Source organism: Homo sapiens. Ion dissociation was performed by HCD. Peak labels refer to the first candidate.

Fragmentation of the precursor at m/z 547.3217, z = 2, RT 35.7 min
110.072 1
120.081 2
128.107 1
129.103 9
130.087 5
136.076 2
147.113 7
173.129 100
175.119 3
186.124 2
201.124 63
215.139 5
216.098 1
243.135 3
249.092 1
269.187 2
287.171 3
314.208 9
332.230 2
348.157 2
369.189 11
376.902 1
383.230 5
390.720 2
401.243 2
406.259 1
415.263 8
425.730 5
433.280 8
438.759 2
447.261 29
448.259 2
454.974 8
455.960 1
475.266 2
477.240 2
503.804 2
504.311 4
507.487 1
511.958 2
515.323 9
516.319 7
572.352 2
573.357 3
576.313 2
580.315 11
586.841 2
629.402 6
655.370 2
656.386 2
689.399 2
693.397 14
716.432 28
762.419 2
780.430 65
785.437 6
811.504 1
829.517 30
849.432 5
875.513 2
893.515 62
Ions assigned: 147.113 y1, 332.230 y3, 433.280 y4, 580.315 y5, 693.397 y6, 780.430 y7, 390.720 y7^2+, 893.515 y8, 447.261 y8^2+, 503.804 y9^2+, 201.124 b2, 314.208 b3, 401.243 b4, 129.103 y1-18, 130.087 y1-17, 415.263 y4-18, 516.319 y5-64, 629.402 y6-64, 716.432 y7-64, 829.517 y8-64, 875.513 y8-18, 383.230 b4-18, 173.129 a2, 515.323 precursor-64^2+, 186.124 GK internal, 249.092 M[Oxidation]T internal, 287.171 TGK internal
Likeliest peptide: SLLSLM[Oxidation]TGKK (99%)
PTMs: oxidation on M6
Chemical formula: C47H88N12O15S
Monoisotopic mass: 1092.6213 Da
Error: +6.9 ppm
Share of listed intensity explained: 85%
Bond coverage: 8 of 9
Protein's organism: Homo sapiens
Observed mass: 1092.629 Da
Order not fixed by the main ion series: G8-K9